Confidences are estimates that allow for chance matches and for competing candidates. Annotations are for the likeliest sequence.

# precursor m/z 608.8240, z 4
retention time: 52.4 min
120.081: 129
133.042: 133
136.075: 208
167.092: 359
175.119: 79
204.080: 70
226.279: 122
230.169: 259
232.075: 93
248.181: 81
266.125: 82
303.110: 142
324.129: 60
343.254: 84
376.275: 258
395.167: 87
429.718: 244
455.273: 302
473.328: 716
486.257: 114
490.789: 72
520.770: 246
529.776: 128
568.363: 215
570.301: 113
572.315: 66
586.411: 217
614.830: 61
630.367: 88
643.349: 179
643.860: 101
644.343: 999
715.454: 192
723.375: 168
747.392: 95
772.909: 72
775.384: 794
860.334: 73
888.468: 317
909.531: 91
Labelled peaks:
644.34 b4
775.38 b5
473.33 y2
888.47 b6
455.27 y5++
230.17 intact tag
376.28 y1
586.41 y3
136.08 imm. Y
715.45 y4
723.38 y10++
303.11 int. C(+57.02)AA
133.04 imm. C(cam)
747.39 a5
232.08 int. C(+57.02)A
909.53 y5
395.17 int. AH(+57.02)E
343.25 b1
266.13 int. AH(+57.02)
772.91 y11++
490.79 y6++
204.08 int. C(+57.02)A-CO
572.32 y7++
324.13 int. H(+57.02)E
Best match: (+229.16)-IEGDMIVC(+57.02)AAYAH(+57.02)ELPK(+229.16) (confidence 90%)
Chemical formula: C102[13C]8H176N24[15N]2O31S2
Calculated monoisotopic mass: 2431.2645 Da
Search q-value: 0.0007
Order taken from the database: E2-D4, C8-A10

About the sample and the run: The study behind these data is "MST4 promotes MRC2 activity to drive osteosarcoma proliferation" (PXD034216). Organism: Homo sapiens. Conditions of this sample: strain: SaOS-2; material: osteosarcoma cells; tmt mix: MST4 overexpression and empty vector control, three replicates each. Digest: trypsin. Fragment spectra were generated by HCD and measured on Orbitrap Fusion.